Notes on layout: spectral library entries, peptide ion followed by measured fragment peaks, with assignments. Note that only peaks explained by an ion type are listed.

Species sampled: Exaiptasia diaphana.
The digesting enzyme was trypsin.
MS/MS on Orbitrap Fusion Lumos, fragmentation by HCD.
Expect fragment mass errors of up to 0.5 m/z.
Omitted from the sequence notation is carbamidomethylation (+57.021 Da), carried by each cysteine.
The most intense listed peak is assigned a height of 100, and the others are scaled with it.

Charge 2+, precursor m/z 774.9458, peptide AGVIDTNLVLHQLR
{1208.75, 100} = y10
{765.55, 80} = y6
{666.48, 79} = y5
{228.19, 74} = b3
{1209.73, 62} = y10 iso1
{1093.70, 59} = y9
{992.65, 57} = y8
{553.39, 57} = y4
{129.14, 41} = b2
{878.65, 41} = y7
{766.61, 39} = y6 iso1
{416.31, 39} = y3
{1094.72, 33} = y9 iso1
{993.67, 29} = y8 iso1
{661.57, 29} = y11 2+
{667.45, 28} = y5 iso1
{175.15, 26} = y1
{1321.84, 25} = y11
{313.24, 24} = a4
{288.20, 22} = y2
{547.38, 22} = y9 2+
{653.47, 19} = b7-H2O
{1322.82, 17} = y11 iso1
{539.30, 16} = b6-H2O
{1191.71, 15} = y10-NH3
{554.42, 15} = y4 iso1
{879.56, 15} = y7 iso1
{784.53, 15} = b8
{557.31, 15} = b6
{739.51, 13} = y13 2+
{341.23, 13} = b4
{456.20, 13} = b5
Match confidence: almost certain, 99%

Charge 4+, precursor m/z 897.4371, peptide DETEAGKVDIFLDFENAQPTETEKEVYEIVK
{783.10, 100} = y13 2+
{120.15, 95} = F immonium
{1058.60, 51} = b10
{939.71, 46} = y16 2+
{1135.29, 45} = y19 2+
{945.49, 45} = b9
{245.16, 35} = b2
{1205.65, 31} = b11
{946.49, 30} = b9 iso1
{129.17, 30} = y1-H2O
{1077.76, 30} = y18 2+
{1059.56, 27} = b10 iso1
{1564.86, 25} = y13
{147.08, 23} = y1
{136.16, 23} = Y immonium
{882.65, 22} = y15 2+
{1565.80, 22} = y13 iso1
{229.19, 22} = y2-NH3
{217.12, 22} = a2
{1007.73, 20} = y8
{879.51, 19} = y7
{731.40, 18} = b7
{995.26, 18} = y17-H2O 2+
{830.38, 18} = b8
{603.36, 17} = b6 or b11 2+
Match confidence: almost certain, 99%

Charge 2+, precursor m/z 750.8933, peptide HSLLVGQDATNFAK
{225.18, 100} = b2
{951.53, 71} = y9
{451.37, 55} = b4
{129.15, 54} = y1-H2O
{1050.59, 48} = y10
{338.26, 46} = b3
{550.41, 43} = b5
{120.11, 36} = F immonium
{741.83, 35} = precursor-H2O 2+
{147.14, 31} = y1
{651.38, 31} = y6
{201.19, 31} = y2-NH3
{952.53, 30} = y9 iso1
{1163.66, 29} = y11
{1276.77, 24} = y12
{479.33, 23} = y4
{218.20, 21} = y2
{365.27, 21} = y3
{580.36, 21} = y5
{1363.82, 20} = y13
{766.46, 20} = y7
{320.24, 20} = b3-H2O
{522.38, 19} = a5
{423.36, 19} = a4
{1136.65, 18} = b11
{532.41, 18} = b5-H2O
{197.17, 18} = a2
{1051.60, 18} = y10 iso1
{850.47, 18} = b8
{1164.66, 15} = y11 iso1
{1004.58, 15} = b10-H2O
{551.43, 15} = b5 iso1
{921.47, 14} = b9
{452.30, 14} = b4 iso1
Match confidence: almost certain, 99%

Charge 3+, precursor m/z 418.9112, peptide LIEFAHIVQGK
{414.31, 100} = y4-NH3
{129.16, 84} = y1-H2O
{199.24, 70} = a2
{120.19, 67} = F immonium
{147.17, 49} = y1
{204.21, 32} = y2
{415.31, 27} = y4-NH3 iso1
{431.33, 27} = y4
{544.42, 26} = y5
{681.47, 20} = y6
{752.55, 19} = y7
Match confidence: almost certain, 99%

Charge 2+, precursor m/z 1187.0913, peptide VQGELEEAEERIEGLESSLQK
{1178.40, 100} = precursor-H2O 2+
{258.17, 88} = y2-NH3
{562.39, 72} = y5
{275.21, 62} = y2
{228.21, 61} = b2
{861.56, 54} = y8
{257.21, 50} = a3
{691.40, 47} = y6
{475.33, 45} = y4
{980.80, 43} = y17 2+
{388.31, 42} = y3
{129.18, 40} = y1-H2O
{1073.56, 36} = y19 2+
{414.21, 36} = b4
{147.14, 31} = y1
{211.17, 30} = b2-NH3
{1270.60, 28} = b11
{785.49, 27} = b7
{285.15, 27} = b3
{990.55, 25} = y9
{906.72, 24} = b16 2+
{1114.60, 24} = b10
{859.66, 23} = y15 2+
{1259.70, 23} = y11
{1388.79, 22} = y12
{1513.80, 21} = b13 iso1
{527.29, 21} = b5
{1512.76, 21} = b13
{563.35, 20} = y5 iso1
{862.58, 20} = y8 iso1
{1383.69, 18} = b12
{757.42, 18} = a7
{985.48, 17} = b9
{1137.57, 17} = y20 2+
{1097.52, 17} = b10-NH3
{545.27, 17} = y5-NH3
Match confidence: almost certain, 99%

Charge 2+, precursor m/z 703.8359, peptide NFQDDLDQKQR
{234.18, 100} = a2
{1017.58, 80} = y8
{1145.60, 64} = y9
{559.38, 54} = y4
{175.17, 51} = y1
{120.10, 47} = F immonium
{902.49, 41} = y7
{674.41, 39} = y5
{1018.53, 37} = y8 iso1
{787.49, 36} = y6
{1128.57, 33} = y9-NH3
{303.22, 31} = y2
{244.23, 29} = b2-H2O
{647.05, 29} = y10 2+
{1146.64, 29} = y9 iso1
{573.52, 29} = y9 2+
{262.20, 28} = b2
{903.47, 21} = y7 iso1
{1127.60, 20} = y9-H2O
{1129.67, 20} = y9-NH3 iso1
Match confidence: almost certain, 99%